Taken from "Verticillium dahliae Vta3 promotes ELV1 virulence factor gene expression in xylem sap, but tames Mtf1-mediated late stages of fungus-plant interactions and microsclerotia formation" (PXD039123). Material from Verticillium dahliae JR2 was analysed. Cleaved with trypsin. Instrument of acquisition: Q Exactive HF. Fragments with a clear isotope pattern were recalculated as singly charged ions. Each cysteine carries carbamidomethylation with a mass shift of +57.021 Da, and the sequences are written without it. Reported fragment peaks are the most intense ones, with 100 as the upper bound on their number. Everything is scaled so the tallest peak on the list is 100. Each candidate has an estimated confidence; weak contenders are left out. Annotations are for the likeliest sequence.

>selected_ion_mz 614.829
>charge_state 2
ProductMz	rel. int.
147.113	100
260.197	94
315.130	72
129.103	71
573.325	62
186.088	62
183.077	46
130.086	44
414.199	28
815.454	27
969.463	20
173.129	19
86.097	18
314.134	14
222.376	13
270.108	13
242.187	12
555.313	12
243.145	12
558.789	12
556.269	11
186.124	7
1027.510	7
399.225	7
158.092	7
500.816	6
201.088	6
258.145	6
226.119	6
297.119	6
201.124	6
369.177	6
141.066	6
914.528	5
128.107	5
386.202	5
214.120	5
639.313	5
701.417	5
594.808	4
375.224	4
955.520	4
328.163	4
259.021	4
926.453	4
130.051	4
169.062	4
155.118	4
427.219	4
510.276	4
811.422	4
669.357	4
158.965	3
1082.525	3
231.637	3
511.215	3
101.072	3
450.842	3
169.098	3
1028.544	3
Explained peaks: y1 +K = 147.11, y2 +I = 260.20, y3 +D = 375.22, y5 +PT = 573.33, y6 +K = 701.42, y7 +N = 815.45, y8 +V = 914.53, b1 +[Acetyl]-S = 130.05, b2 +A = 201.09, b3 +N = 315.13, b4 +V = 414.20, b9 = 969.46, y1-H2O = 129.10, y1-NH3 = 130.09, y2-H2O = 242.19, y5-H2O = 555.31, y7-H2O 2+ = 399.23, b2-H2O = 183.08, b3-H2O = 297.12, b5-NH3 = 511.22, b6-NH3 = 639.31, a4 = 386.20, int(AN-CO) = 158.09, int(AN) = 186.09, int(NV-CO) = 186.12, int(NV) = 214.12, int(NK) = 243.15, int(PTD) = 314.13, int(NVN) = 328.16, int(PTDI) = 427.22, immonium L/I = 86.10
Possible peptides:
- [Acetyl]-SANVNKPTDIK (99%)
Calculated monoisotopic mass: 1227.6459 Da
Bonds covered: 9 of 10
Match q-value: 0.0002
Source protein: Uncharacterized protein (BJF96_g1840, A0A2J8DXG3)
Measured neutral mass: 1227.643 Da
Order not fixed by the main ion series: P7-T8